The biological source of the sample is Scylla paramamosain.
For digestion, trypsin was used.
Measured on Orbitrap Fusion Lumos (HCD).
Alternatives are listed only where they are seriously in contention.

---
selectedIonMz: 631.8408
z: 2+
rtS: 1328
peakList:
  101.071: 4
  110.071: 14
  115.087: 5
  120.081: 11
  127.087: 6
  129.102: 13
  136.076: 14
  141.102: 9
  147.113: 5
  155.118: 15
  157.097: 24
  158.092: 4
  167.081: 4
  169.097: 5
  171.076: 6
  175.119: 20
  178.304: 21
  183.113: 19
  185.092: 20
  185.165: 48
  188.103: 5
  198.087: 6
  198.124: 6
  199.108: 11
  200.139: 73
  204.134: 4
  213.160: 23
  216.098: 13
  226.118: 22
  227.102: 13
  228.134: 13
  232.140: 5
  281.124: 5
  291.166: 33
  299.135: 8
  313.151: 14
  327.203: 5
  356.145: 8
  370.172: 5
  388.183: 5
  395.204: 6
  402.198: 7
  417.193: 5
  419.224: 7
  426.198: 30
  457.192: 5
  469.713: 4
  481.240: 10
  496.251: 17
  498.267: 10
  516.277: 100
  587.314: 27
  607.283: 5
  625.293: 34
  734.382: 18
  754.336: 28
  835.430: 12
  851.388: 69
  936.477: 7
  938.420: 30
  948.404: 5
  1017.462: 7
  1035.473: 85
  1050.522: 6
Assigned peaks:
imm. Q: 101.071
imm. F: 120.081
y1-H2O+: 129.102
y1+: 147.113
a2+: 185.165
y2+: 204.134
b2+: 213.160
y3+: 291.166
int. PQS: 313.151
b3+: 327.203
int. PQSG: 370.172
y4-NH3+: 402.198
y4+: 419.224
y5-H2O+: 498.267
y5+: 516.277
y6+: 587.314
y7+: 734.382
y8+: 835.430
y9+: 936.477
y10+: 1050.522
Hits:
- VLNTTFAPQSGK - 99%
PTMs: none
Monoisotopic mass: 1261.6667 Da
Precursor neutral mass: 1261.667 Da
Termini: one end was not made by the enzyme
Stretches of unproven order: V1-L2